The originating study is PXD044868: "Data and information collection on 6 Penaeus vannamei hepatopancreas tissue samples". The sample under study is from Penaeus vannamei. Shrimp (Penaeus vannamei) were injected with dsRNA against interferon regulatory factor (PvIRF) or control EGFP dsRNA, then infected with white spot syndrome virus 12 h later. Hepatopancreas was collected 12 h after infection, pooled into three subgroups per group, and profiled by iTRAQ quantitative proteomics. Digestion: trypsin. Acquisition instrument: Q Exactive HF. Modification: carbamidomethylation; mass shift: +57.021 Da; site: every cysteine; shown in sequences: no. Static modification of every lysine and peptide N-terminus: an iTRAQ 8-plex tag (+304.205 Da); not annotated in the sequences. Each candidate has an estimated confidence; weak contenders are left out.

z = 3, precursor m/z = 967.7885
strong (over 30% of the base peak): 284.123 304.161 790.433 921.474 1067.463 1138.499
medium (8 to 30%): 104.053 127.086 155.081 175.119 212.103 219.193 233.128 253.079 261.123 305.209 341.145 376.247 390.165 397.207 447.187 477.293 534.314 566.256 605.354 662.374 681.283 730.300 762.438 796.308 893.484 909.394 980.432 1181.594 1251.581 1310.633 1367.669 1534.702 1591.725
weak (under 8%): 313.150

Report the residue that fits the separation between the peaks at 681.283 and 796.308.
Observed difference: 115.025. Matching residue: aspartate (D). Residue mass: 115.027.

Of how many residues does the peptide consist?
The peptide is 25 residues long.

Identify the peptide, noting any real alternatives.
  ATGAGQMPYEGPGELASALDDFDER | almost certain, 99%

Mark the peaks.
ion	m/z
Imm-M	104.053
int(GP-CO)	127.086
int(GP)	155.081
y1+	175.119
int(GPG)	212.103
int(PY-CO)	233.128
int(PY)	261.123
int(EGP)	284.123
y2+	304.161
y5++	341.145
b1+	376.247
int(PYE)	390.165
int(PGEL)	397.207
int(PYEG)	447.187
b2+	477.293
b3+	534.314
y4+	566.256
b4+	605.354
b5+	662.374
y5+	681.283
a6+	762.438
b6+	790.433
y6+	796.308
a7+	893.484
y7+	909.394
b7+	921.474
y8+	980.432
y9+	1067.463
y10+	1138.499
b9+	1181.594
y11+	1251.581
b10+	1310.633
y14+	1534.702
y15+	1591.725

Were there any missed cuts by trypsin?
No missed cleavages.

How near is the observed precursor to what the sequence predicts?
Theoretical m/z = 967.7887, thus error = -0.2 ppm.